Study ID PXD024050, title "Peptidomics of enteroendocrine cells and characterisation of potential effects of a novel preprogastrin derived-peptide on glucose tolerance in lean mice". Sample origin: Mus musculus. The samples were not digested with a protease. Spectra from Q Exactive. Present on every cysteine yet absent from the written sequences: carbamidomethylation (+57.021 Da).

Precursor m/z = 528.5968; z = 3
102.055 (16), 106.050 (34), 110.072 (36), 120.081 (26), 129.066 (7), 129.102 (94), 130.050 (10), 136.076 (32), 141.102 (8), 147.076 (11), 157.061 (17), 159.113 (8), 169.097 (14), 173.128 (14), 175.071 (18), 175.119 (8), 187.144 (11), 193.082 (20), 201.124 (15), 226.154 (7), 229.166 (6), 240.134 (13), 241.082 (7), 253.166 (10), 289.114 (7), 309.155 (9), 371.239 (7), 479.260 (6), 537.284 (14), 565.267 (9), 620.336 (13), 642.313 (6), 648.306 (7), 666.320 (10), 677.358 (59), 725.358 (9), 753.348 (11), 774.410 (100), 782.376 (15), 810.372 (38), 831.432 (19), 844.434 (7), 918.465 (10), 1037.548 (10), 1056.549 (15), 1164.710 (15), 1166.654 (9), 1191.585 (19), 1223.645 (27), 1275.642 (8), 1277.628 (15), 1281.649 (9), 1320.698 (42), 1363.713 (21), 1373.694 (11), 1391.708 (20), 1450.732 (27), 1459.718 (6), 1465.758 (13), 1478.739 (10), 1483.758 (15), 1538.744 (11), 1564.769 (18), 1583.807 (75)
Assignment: SSRSFTSGPGARISSS, 0.99
PTMs: none
Elemental formula: C64H106N22O25
Calculated mass: 1582.7699 Da
Mass error: -0.9 ppm
Bonds covered: 9 of 15
Source protein: Keratin, type II cytoskeletal 8 (Krt8, P11679)
Residues: 21-36
Species: Mus musculus
Measured neutral mass: 1582.769 Da
Ion assignments: 106.050 is y1+, 120.081 is F immonium, 147.076 is a2+, 157.061 is b2-H2O+, 175.071 is b2+, 193.082 is y2+, 620.336 is y6+, 648.306 is b6-H2O+, 666.320 is b6+, 677.358 is y7+, 725.358 is a7+, 753.348 is b7+, 774.410 is y8+, 782.376 is a8+, 810.372 is b8+, 831.432 is y9+, 918.465 is y10+, 1191.585 is b12+, 1363.713 is a14+, 1373.694 is b14-H2O+, 1391.708 is b14+, 1450.732 is a15+, 1478.739 is b15+